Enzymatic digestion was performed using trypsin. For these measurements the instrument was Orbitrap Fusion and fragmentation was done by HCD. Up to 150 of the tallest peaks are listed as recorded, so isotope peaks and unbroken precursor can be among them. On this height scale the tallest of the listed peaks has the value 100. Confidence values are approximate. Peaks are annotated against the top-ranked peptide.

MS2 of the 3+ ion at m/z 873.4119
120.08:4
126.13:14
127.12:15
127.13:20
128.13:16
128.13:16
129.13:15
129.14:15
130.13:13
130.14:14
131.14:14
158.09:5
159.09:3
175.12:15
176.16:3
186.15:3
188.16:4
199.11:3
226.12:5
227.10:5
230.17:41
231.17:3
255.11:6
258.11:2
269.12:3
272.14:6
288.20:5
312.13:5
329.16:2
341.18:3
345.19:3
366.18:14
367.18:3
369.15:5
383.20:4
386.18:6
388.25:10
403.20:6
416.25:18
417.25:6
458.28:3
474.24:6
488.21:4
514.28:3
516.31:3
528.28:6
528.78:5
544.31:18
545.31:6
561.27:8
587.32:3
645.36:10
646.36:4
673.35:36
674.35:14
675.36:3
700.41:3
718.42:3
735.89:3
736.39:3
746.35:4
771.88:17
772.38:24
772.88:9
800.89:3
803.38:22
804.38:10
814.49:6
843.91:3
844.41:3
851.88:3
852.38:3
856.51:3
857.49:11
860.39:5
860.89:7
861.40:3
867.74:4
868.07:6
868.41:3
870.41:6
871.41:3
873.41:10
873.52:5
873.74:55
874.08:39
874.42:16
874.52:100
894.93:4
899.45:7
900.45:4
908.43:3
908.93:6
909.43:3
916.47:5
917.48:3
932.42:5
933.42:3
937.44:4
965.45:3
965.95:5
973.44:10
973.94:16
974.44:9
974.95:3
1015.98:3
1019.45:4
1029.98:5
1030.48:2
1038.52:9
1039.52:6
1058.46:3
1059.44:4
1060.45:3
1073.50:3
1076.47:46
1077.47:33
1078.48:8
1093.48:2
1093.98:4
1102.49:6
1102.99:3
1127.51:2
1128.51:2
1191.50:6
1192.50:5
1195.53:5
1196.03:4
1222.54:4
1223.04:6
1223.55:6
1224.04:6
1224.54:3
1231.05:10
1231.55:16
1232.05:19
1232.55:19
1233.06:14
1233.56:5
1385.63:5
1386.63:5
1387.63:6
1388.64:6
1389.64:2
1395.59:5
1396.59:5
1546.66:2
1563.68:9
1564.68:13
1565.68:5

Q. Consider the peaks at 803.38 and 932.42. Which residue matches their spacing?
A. Observed difference: 129.04. Matching residue: glutamate (E). Residue mass: 129.04.

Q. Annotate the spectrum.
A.
| m/z | ion |
|---|---|
| 175.12 | y1 |
| 403.20 | y4 |
| 474.24 | y5 |
| 561.27 | y6 |
| 746.35 | y8 |
| 803.38 | y9 |
| 932.42 | y10 |
| 1019.45 | y11 |
| 1076.47 | y12 |
| 1191.50 | y13 |
| 1395.59 | y15 |
| 1563.68 | y17 |
| 860.39 | y18^2+ |
| 973.44 | y20^2+ |
| 416.25 | b1 |
| 544.31 | b2 |
| 673.35 | b3 |
| 899.45 | b5 |
| 528.28 | b6^2+ |
| 771.88 | b11^2+ |
| 843.91 | b13^2+ |
| 908.43 | b14^2+ |
| 965.45 | b16^2+ |
| 158.09 | y1-NH3 |
| 272.14 | y2-NH3 |
| 329.16 | y3-NH3 |
| 386.18 | y4-NH3 |
| 1058.46 | y12-H2O |
| 1059.44 | y12-NH3 |
| 1546.66 | y17-NH3 |
| 851.88 | y18-NH3^2+ |
| 1093.48 | y22-NH3^2+ |
| 1038.52 | b6-NH3 |
| 388.25 | a1 |
| 516.31 | a2 |
| 645.36 | a3 |
| 867.74 | prec-NH3^3+ |
| 873.41 | prec^3+ |
| 199.11 | internal EP-CO |
| 226.12 | internal PAG |
| 227.10 | internal EP |
| 258.11 | internal QE |
| 383.20 | internal PER |
| 488.21 | internal PAGFD |
| 120.08 | F immonium |
| 159.09 | W immonium |
| 230.17 | whole tag |
| 126.13 | tag reporter |
| 127.12 | tag reporter |
| 127.13 | tag reporter |
| 128.13 | tag reporter |
| 128.13 | tag reporter |
| 129.13 | tag reporter |
| 129.14 | tag reporter |
| 130.13 | tag reporter |
| 130.14 | tag reporter |
| 131.14 | tag reporter |
| 231.17 | whole tag isotope |
| 528.78 | b6^2+ isotope |
| 545.31 | b2 isotope |
| 646.36 | a3 isotope |
| 674.35 | b3 isotope |
| 675.36 | b3 2nd isotope |
| 772.38 | b11^2+ isotope |
| 772.88 | b11^2+ 2nd isotope |
| 804.38 | y9 isotope |
| 844.41 | b13^2+ isotope |
| 852.38 | y18-NH3^2+ isotope |
| 860.89 | y18^2+ isotope |
| 861.40 | y18^2+ 2nd isotope |
| 868.07 | prec-NH3^3+ isotope |
| 868.41 | prec-NH3^3+ 2nd isotope |
| 900.45 | b5 isotope |
| 908.93 | b14^2+ isotope |
| 909.43 | b14^2+ 2nd isotope |
| 933.42 | y10 isotope |
| 965.95 | b16^2+ isotope |
| 973.94 | y20^2+ isotope |
| 974.44 | y20^2+ 2nd isotope |
| 974.95 | y20^2+ 3rd isotope |
| 1039.52 | b6-NH3 isotope |
| 1060.45 | y12-NH3 isotope |
| 1077.47 | y12 isotope |
| 1078.48 | y12 2nd isotope |
| 1093.98 | y22-NH3^2+ isotope |
| 1192.50 | y13 isotope |
| 1396.59 | y15 isotope |
| 1564.68 | y17 isotope |
| 1565.68 | y17 2nd isotope |

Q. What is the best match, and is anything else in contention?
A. [+229.1629]-WQEPERPAGFDGSEGGQSAGGNR
Confidence in the match: very high